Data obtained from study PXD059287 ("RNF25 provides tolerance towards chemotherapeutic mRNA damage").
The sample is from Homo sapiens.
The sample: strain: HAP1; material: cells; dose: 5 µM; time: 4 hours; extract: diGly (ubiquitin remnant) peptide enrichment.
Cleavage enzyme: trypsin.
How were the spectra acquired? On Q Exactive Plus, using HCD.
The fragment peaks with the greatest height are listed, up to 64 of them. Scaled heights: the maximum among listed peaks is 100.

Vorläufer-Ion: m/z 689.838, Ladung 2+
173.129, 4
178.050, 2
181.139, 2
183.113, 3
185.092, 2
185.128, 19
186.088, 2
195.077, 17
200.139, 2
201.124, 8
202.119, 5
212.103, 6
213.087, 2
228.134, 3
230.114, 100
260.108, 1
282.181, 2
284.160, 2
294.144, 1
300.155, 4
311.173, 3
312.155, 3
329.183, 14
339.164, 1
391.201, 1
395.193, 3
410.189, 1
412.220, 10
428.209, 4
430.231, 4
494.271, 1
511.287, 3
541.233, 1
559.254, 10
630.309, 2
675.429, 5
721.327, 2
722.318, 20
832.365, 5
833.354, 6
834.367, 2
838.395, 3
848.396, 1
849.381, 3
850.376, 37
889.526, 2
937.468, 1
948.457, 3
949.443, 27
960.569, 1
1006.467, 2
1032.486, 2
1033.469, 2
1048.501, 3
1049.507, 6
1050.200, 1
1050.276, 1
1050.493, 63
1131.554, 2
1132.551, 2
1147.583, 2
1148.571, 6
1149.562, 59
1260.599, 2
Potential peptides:
  TQVTVQYMQDR(+10) (99%)
Share of listed intensity explained: 84%
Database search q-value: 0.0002
Source protein: S-adenosylmethionine synthase isoform type-2 (MAT2A, P31153)
Position in protein: 182-192
Neutral mass: 1377.661 Da
Order not shown by the fragments: T1-Q2
Ion assignments:
| m/z | ion |
|---|---|
| 173.129 | internal VT-CO |
| 183.113 | internal VT-H2O |
| 185.128 | y1+ |
| 200.139 | internal QV-CO |
| 201.124 | internal VT |
| 202.119 | a2+ |
| 212.103 | b2-H2O+ |
| 213.087 | b2-NH3+ |
| 228.134 | internal QV |
| 230.114 | b2+ |
| 260.108 | internal MQ |
| 300.155 | y2+ |
| 311.173 | b3-H2O+ |
| 312.155 | b3-NH3+ |
| 329.183 | b3+ |
| 391.201 | internal VQY |
| 412.220 | b4-H2O+ |
| 428.209 | y3+ |
| 430.231 | b4+ |
| 511.287 | b5-H2O+ |
| 559.254 | y4+ |
| 630.309 | y10-H2O++ |
| 722.318 | y5+ |
| 832.365 | y6-H2O+ |
| 833.354 | y6-NH3+ |
| 850.376 | y6+ |
| 949.443 | y7+ |
| 1032.486 | y8-H2O+ |
| 1033.469 | y8-NH3+ |
| 1050.493 | y8+ |
| 1131.554 | y9-H2O+ |
| 1132.551 | y9-H2O+ 13C |
| 1149.562 | y9+ |
| 1260.599 | y10-NH3+ |